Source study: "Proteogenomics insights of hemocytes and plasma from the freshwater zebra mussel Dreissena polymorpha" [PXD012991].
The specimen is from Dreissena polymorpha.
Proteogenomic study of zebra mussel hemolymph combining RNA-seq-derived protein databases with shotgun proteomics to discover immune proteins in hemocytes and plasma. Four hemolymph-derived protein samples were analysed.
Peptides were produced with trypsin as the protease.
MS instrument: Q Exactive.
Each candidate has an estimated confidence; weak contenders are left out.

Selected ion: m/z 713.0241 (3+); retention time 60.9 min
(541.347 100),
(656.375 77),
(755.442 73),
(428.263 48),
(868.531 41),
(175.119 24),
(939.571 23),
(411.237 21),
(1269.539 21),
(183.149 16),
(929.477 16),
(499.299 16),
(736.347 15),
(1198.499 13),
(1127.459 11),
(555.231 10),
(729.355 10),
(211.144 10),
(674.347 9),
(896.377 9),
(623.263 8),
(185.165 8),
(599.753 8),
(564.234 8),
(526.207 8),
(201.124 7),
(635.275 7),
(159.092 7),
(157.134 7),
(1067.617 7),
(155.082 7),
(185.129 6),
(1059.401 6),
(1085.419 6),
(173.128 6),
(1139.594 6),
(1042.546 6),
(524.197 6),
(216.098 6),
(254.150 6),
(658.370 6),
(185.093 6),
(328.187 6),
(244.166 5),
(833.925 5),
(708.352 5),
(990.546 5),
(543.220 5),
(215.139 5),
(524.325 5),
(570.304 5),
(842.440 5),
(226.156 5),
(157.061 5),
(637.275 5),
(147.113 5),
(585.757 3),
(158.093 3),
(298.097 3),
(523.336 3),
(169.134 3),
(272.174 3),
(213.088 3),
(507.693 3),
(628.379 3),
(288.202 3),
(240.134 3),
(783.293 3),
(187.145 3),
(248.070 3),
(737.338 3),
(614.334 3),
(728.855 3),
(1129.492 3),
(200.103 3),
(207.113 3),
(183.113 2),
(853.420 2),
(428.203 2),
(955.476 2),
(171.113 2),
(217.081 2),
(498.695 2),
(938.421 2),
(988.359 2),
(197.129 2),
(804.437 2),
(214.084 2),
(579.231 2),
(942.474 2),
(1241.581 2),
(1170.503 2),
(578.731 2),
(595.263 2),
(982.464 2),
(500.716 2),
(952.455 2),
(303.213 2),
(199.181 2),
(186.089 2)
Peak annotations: no assignments
Interpretation: unidentified
Precursor neutral mass: 2136.050 Da